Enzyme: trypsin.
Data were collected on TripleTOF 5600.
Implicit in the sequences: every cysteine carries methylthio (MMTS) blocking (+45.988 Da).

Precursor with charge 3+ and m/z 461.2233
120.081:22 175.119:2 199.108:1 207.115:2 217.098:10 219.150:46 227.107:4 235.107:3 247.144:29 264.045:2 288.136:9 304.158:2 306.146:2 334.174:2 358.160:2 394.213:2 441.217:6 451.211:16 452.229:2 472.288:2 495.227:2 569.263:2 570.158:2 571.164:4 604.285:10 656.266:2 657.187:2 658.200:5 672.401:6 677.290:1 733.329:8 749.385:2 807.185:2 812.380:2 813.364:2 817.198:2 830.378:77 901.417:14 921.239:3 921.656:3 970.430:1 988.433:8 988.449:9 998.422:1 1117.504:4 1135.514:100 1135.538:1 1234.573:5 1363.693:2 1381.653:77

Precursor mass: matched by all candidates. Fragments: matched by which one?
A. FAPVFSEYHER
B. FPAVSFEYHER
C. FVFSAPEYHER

Answer: C

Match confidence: 0.99
Fragment matches:
  120.08 imm(F)
  175.12 y1
  207.12 int(FS-CO)
  217.10 int(FS-H2O)
  219.15 a2
  235.11 int(FS)
  247.14 b2
  288.14 int(FSA-H2O)
  304.16 y2
  306.15 int(FSA)
  334.17 int(VFS)
  358.16 y5-H2O 2+
  394.21 b3
  441.22 y3
  451.21 y7 2+
  604.29 y4
  656.27 int(PEYHE)
  733.33 y5
  830.38 y6
  901.42 y7
  970.43 y8-H2O
  988.45 y8
  1117.50 y9-H2O
  1135.51 y9
  1234.57 y10
  1381.65 prec